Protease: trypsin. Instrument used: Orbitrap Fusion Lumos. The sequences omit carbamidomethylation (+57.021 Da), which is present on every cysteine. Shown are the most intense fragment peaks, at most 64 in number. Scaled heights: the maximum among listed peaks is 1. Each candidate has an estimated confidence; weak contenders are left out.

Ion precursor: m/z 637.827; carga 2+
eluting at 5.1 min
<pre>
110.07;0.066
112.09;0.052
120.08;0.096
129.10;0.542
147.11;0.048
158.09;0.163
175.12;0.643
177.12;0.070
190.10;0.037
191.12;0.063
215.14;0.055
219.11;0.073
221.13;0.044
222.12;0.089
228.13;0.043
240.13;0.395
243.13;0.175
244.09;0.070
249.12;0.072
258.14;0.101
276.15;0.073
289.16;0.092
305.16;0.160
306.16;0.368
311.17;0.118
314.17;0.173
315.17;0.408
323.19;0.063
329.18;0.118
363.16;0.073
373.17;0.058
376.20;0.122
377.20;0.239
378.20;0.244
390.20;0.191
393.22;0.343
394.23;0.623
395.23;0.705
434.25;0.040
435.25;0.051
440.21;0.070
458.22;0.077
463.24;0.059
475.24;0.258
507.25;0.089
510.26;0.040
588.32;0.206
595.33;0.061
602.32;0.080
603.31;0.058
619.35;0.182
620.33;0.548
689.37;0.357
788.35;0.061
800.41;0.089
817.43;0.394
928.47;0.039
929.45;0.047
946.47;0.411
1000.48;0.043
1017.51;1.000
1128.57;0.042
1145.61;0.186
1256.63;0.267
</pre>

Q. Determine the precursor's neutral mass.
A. Neutral mass: 1273.639 Da; formula: (m/z − 1.00728) × 2.

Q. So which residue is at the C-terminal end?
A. That is arginine (R).

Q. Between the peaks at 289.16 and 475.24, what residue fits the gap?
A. The spacing comes out at 186.08. That corresponds to tryptophan (W), residue mass 186.08.

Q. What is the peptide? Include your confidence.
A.
1) EKAEQTIWNR, probability 0.99

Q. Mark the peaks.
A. 1017.51 = y8+ | 175.12 = y1+ | 946.47 = y7+ | 240.13 = b2-H2O+ | 817.43 = y6+ | 689.37 = y5+ | 475.24 = y3+ | 588.32 = y4+ | 1145.61 = y9+ | 158.09 = y1-NH3+ | 329.18 = b3+ | 311.17 = b3-H2O+ | 258.14 = b2+ | 289.16 = y2+ | 800.41 = b7+ | 458.22 = b4+ | 440.21 = b4-H2O+ | 215.14 = internal-TI | 112.09 = imm(R-NH3) | 929.45 = y7-NH3+ | 1000.48 = y8-NH3+ | 1128.57 = y9-NH3+ | 928.47 = y7-H2O+

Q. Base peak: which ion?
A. The peak at m/z 1017.51 comes from y8+, that is, the last 8 residues (AEQTIWNR), charge 1+.